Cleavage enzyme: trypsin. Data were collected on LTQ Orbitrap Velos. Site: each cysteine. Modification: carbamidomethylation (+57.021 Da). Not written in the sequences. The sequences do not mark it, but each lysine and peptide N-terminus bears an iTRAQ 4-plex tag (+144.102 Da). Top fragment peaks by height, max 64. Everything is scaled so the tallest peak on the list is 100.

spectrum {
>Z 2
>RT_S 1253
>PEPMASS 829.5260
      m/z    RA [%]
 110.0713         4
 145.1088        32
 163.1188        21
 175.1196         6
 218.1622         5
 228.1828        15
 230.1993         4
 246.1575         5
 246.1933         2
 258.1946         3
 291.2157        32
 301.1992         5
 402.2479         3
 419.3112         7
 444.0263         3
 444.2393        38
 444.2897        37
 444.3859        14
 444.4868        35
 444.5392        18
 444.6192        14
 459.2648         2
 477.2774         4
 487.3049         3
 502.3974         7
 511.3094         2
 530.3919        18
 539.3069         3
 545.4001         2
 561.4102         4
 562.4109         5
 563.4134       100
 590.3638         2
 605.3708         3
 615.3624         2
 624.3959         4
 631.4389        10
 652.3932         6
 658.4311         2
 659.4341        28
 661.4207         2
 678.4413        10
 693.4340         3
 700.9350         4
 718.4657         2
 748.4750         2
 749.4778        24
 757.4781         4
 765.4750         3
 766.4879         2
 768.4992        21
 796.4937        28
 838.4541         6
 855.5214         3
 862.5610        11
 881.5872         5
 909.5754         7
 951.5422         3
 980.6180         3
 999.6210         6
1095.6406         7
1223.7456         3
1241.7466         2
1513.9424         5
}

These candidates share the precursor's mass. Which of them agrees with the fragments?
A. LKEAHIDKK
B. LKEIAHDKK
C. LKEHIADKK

C, i.e. LKEHIADKK.

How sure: 99%
Assignments: 110.0713 = Imm-H, 145.1088 = intact tag, 230.1993 = a1, 258.1946 = b1, 291.2157 = y1, 402.2479 = KE internal, 459.2648 = ADK internal, 502.3974 = a2, 530.3919 = b2, 539.3069 = KEH internal, 545.4001 = y2-H2O, 563.4134 = y2, 631.4389 = a3, 652.3932 = KEHI internal, 659.4341 = b3, 661.4207 = y3-NH3, 678.4413 = y3, 700.9350 = y8^2+, 749.4778 = y4, 768.4992 = a4, 796.4937 = b4, 862.5610 = y5, 881.5872 = a5, 909.5754 = b5, 980.6180 = b6, 999.6210 = y6, 1095.6406 = b7